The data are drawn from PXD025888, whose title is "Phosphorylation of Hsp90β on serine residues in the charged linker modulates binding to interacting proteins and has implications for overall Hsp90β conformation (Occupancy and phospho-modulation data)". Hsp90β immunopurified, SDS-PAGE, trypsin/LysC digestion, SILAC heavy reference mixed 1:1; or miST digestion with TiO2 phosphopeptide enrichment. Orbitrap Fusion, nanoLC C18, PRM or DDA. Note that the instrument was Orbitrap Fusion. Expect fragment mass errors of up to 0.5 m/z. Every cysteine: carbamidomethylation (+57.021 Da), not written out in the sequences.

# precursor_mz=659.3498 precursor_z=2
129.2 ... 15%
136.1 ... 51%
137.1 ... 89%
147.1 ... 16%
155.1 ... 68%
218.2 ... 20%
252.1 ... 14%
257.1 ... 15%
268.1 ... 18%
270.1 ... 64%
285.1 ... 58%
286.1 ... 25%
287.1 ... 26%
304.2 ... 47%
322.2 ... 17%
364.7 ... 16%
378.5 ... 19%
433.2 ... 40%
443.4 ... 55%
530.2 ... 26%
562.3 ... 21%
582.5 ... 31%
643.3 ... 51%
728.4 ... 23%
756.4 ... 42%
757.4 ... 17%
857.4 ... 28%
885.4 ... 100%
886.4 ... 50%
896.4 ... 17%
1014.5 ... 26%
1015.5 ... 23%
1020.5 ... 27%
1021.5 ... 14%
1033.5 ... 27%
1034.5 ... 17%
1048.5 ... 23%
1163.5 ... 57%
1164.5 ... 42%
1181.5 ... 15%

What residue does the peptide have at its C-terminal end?
Lysine (K)

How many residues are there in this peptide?
10 residues in total.

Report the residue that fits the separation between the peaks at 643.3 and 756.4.
A difference of 113.1 is observed; it matches leucine or isoleucine (L/I), residue mass 113.1.

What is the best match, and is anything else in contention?
  HR(+10)PELIEYDK(+8), 0.99

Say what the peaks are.
155.1 y1 +K(+8)
270.1 y2 +D
433.2 y3 +Y
562.3 y4 +E
1014.5 y8
304.2 b2 +HR(+10)
530.2 b4 +PE
643.3 b5 +L
322.2 b5++
756.4 b6 +I
885.4 b7 +E
443.4 b7++
1048.5 b8 +Y
1163.5 b9 +D
582.5 b9++
137.1 y1-H2O
252.1 y2-H2O
287.1 b2-NH3
728.4 a6
857.4 a7
1020.5 a8
136.1 imm. Y
757.4 b6 13C
886.4 b7 13C
1164.5 b9 13C

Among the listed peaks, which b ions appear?
b2, b4, b5, b6, b7, b8 and b9.